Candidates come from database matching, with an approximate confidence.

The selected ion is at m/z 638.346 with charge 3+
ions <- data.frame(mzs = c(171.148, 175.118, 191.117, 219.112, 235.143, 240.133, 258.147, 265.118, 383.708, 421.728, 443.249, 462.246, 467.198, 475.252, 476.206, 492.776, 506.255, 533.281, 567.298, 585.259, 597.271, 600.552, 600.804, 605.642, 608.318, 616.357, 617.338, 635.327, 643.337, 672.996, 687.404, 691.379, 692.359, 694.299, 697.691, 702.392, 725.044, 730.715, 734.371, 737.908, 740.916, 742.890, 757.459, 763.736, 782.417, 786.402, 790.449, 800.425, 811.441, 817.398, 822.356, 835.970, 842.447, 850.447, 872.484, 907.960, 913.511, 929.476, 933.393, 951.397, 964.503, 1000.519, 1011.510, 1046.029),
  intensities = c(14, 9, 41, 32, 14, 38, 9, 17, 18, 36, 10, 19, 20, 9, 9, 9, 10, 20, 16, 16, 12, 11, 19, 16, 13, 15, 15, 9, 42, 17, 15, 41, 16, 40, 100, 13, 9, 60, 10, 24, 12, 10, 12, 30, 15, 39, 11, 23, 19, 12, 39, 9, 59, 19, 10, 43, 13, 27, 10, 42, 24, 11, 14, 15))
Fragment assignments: y1 (175.118) | y5 (617.338) | y7 (842.447) | y7 2+ (421.728) | y8 (929.476) | y9 (1000.519) | b5 2+ (258.147) | b6 (616.357) | b8 (800.425) | b9 (913.511) | b10 2+ (492.776) | b8-H2O (782.417)
Possible identities:
#1 AAFKPTPSIASPQQTVNR	strong
PTMs: none | Chemical formula: C84H137N25O26 | From protein: Chorismate synthase (aroC, C0DBF0) | Protein's organism: [Clostridium] asparagiforme

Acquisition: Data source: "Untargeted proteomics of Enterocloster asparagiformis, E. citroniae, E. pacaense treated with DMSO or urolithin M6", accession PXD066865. Conditions of this sample: material: cell lysate; treatment: vehicle (DMSO); time: 4 h. Cleavage enzyme: trypsin. The instrument in this experiment was Orbitrap Fusion.